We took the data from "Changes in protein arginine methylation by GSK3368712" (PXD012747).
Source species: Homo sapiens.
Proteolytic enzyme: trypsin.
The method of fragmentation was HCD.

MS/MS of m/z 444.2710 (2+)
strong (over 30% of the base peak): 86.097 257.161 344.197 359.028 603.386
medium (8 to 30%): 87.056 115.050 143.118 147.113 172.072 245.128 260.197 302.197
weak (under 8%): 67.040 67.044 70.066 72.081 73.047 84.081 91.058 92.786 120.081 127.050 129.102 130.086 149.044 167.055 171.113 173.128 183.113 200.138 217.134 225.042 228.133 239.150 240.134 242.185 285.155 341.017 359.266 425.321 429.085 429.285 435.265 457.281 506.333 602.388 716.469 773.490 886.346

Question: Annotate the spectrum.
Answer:
| m/z | ion |
|---|---|
| 70.066 | Imm-P |
| 72.081 | Imm-V |
| 84.081 | Imm-K-NH3 |
| 86.097 | Imm-L/I |
| 87.056 | a2+ |
| 115.050 | b2+ |
| 120.081 | Imm-F |
| 129.102 | y1-H2O+ |
| 130.086 | y1-NH3+ |
| 143.118 | internal-GL-CO |
| 147.113 | y1+ |
| 171.113 | internal-GL |
| 172.072 | b3+ |
| 217.134 | internal-PF-CO |
| 228.133 | internal-GGL |
| 242.185 | y2-H2O+ |
| 245.128 | internal-PF |
| 257.161 | a4+ |
| 260.197 | y2+ |
| 285.155 | b4+ |
| 302.197 | y5++ |
| 344.197 | internal-PFV |
| 359.266 | y3+ |
| 435.265 | prec-H2O++ |
| 457.281 | internal-LPFV |
| 506.333 | y4+ |
| 603.386 | y5+ |
| 716.469 | y6+ |
| 773.490 | y7+ |

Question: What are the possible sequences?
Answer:
* GGGLPFVIK - 99%

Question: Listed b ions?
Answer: b2, b3 and b4.

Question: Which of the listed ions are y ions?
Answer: y1, y2, y3, y4, y5, y6 and y7.

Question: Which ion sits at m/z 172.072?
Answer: m/z 172.072, ion b3+, the first 3 residues (GGG), charge 1+.

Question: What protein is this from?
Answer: Histone-lysine N-methyltransferase 2B (KMT2B, Q9UMN6), residues 298 to 306.